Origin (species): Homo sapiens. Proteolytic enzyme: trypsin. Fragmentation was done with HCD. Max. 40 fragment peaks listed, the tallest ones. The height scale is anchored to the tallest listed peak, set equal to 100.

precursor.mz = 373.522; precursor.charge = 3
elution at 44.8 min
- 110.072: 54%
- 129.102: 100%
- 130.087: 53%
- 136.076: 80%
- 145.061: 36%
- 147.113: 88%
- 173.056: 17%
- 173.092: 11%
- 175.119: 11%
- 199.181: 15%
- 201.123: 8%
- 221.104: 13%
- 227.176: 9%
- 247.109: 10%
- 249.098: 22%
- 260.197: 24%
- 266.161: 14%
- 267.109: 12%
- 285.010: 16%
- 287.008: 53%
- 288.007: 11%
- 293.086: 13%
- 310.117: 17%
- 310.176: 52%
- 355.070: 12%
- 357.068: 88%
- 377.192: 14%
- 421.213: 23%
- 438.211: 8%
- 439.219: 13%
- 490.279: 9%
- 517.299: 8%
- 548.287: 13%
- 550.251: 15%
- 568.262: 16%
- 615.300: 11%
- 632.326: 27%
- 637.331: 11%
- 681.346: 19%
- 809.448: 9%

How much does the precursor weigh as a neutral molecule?
Take the m/z, subtract 1.00728, multiply what remains by 3, and you get 1117.544 Da.

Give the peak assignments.
129.102 y(1)-H2O
147.113 y(1)
136.076 Y immonium
110.072 H immonium
130.087 y(1)-NH3
310.176 y(2)
145.061 a(1)
421.213 y(3)-H2O
681.346 y(5)
173.056 b(1)
310.117 b(2)
568.262 y(4)
550.251 y(4)-H2O
266.161 int. HK
439.219 y(3)
809.448 y(6)
438.211 b(3)

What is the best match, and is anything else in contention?
[Carbamyl]-EHKLEEYK
Conf.: 98%
Next best: none

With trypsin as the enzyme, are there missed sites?
The peptide has 1, after K3.